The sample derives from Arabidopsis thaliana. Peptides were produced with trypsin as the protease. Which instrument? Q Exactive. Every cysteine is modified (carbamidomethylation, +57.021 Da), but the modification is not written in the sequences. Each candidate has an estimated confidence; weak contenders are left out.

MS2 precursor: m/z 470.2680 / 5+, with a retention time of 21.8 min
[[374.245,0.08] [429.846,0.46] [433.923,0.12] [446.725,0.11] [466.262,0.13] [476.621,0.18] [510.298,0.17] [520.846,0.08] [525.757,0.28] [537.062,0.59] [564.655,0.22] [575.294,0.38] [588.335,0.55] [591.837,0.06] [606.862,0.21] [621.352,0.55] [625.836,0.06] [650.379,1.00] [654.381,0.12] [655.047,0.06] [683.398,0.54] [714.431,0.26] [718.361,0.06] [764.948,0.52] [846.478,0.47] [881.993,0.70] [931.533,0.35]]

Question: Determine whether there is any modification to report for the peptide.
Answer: Modifications to report: none.

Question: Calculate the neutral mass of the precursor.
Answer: 2346.304 Da, where the mass equals 5 times (m/z − 1.00728).

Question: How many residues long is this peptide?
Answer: 22 residues long.

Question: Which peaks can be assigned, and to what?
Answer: {"y12²⁺": 650.38, "y16²⁺": 881.99, "y17³⁺": 621.35, "y16³⁺": 588.34, "y19³⁺": 683.40, "y14²⁺": 764.95, "y15²⁺": 846.48, "y20⁵⁺": 429.85, "y17²⁺": 931.53, "y13²⁺": 714.43, "y15³⁺": 564.66, "y11²⁺": 606.86, "y13³⁺": 476.62, "y14³⁺": 510.30, "y18³⁺": 654.38, "y12³⁺": 433.92, "y3": 374.25, "y9²⁺": 520.85}

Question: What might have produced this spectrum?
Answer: TTPSVVAYTKSGDRLVGQIAKR
Reliability: 99%
Other contenders: n/a